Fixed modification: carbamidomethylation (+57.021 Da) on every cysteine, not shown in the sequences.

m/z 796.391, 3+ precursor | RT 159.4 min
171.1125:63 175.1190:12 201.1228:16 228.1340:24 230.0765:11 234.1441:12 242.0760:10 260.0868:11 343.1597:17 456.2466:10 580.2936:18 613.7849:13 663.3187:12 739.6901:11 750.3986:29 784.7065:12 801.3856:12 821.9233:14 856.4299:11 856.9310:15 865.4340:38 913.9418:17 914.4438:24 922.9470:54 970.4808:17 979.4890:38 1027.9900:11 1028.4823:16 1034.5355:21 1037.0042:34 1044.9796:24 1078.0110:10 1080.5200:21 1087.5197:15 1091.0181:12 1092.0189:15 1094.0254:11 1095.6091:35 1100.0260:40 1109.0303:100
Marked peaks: none made
Putative peptide: none found

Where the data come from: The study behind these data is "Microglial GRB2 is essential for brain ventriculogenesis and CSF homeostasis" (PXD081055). Origin (species): Mus musculus. Recorded for this sample: material: whole brain; genotype: microglia-specific Grb2 knockout (Cx3cr1-Cre Grb2 fl/fl); health: hydrocephalus. Protease used: trypsin. Spectra were recorded on Q Exactive Plus using HCD fragmentation.